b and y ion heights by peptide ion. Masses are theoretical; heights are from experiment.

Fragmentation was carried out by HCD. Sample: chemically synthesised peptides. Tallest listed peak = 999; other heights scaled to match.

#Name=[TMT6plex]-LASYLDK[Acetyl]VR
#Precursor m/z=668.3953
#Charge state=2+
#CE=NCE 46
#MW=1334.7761
mz	Relative intensity	annotation
175.119	999	y1+
274.187	110	y2+
343.254	509	b1+
414.291	290	b2+
444.293	639	y3+
501.323	300	b3+
559.320	60	y4+
664.387	130	b4+
777.471	60	b5+
892.498	80	b6+
END

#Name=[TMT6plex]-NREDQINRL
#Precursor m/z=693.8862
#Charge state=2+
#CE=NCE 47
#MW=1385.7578
mz	Relative intensity	annotation
288.203	100	y2+
344.213	210	b1+
372.696	999	b4++
402.246	110	y3+
436.725	280	b5++
493.267	70	b6++
500.314	130	b2+
515.330	40	y4+
550.288	160	b7++
643.389	330	y5+
744.384	609	b4+
758.416	80	y6+
872.442	160	b5+
887.458	70	y7+
1099.569	170	b7+
END

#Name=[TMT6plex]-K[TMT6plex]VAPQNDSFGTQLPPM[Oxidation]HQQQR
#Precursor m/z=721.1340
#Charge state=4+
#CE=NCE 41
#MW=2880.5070
mz	Relative intensity	annotation
175.119	120	y1+
294.218	50	b1++
343.752	160	b2++
348.680	50	y5++
379.270	509	b3++
422.198	40	y6++
427.797	40	b4++
431.236	40	y3+
470.725	170	y7++
491.826	390	b5++
519.251	230	y8++
548.848	200	b6++
559.295	160	y4+
587.428	150	b1+
606.361	999	b7++
649.877	959	b8++
686.497	170	b2+
696.354	240	y5+
723.411	260	b9++
751.922	470	b10++
757.534	360	b3+
802.446	180	b11++
866.475	90	b12++
940.442	120	y7+
982.645	60	b5+
1037.495	150	y8+
END

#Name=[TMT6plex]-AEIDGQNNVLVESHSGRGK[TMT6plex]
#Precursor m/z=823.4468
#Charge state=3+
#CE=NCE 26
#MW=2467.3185
mz	Relative intensity	annotation
301.207	283	b1+
323.714	30	y4++
367.230	60	y5++
376.276	239	y1+
430.250	552	b2+
433.297	179	y2+
435.759	89	y6++
479.275	507	y7++
543.334	328	b3+
543.796	119	y8++
593.331	134	y9++
646.420	89	y4+
649.873	179	y10++
658.361	999	b4+
699.407	119	y11++
715.382	179	b5+
733.452	164	y5+
756.428	89	y12++
813.450	164	y13++
843.441	358	b6+
868.444	30	b14++
870.511	119	y6+
877.479	45	y14++
905.990	731	y15++
911.960	30	b15++
957.543	373	y7+
963.503	224	y16++
1018.522	75	b17++
1020.045	149	y17++
1071.527	328	b8+
1084.567	104	y18++
1086.585	343	y8+
1170.595	224	b9+
1185.654	343	y9+
1283.679	164	b10+
1298.738	358	y10+
1382.748	75	b11+
1397.806	75	y11+
1511.790	119	b12+
1625.892	30	y13+
END

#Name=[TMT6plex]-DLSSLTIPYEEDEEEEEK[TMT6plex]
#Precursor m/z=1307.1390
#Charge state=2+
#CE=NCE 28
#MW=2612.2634
mz	Relative intensity	annotation
345.197	110	b1+
376.276	130	y1+
458.281	80	b2+
505.318	90	y2+
545.313	90	b3+
632.345	80	b4+
634.361	70	y3+
745.429	220	b5+
763.404	50	y4+
827.862	30	y11++
846.477	400	b6+
892.446	40	y5+
959.561	999	b7+
1021.489	120	y6+
1136.516	40	y7+
1219.677	20	b9+
1265.558	60	y8+
1348.720	40	b10+
1394.601	50	y9+
1592.789	50	b12+
1654.717	679	y11+
1767.801	30	y12+
1868.849	40	y13+
END

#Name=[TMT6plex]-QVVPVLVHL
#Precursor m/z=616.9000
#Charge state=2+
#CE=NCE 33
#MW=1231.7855
mz	Relative intensity	annotation
269.161	999	y2+
358.229	70	b1+
368.229	130	y3+
457.297	140	b2+
481.313	30	y4+
551.353	230	b8++
556.366	629	b3+
653.418	20	b4+
677.434	40	y6+
752.487	340	b5+
865.571	490	b6+
964.639	549	b7+
END

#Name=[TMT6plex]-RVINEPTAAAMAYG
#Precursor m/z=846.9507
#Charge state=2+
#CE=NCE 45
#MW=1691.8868
mz	Relative intensity	annotation
239.103	200	y2+
386.271	170	b1+
485.340	50	b2+
520.309	999	b7++
555.827	959	b8++
591.346	500	b9++
598.424	60	b3+
626.864	70	b10++
712.467	150	b4+
841.509	320	b5+
1039.610	90	b7+
1110.647	60	b8+
1181.684	80	b9+
1252.721	50	b10+
END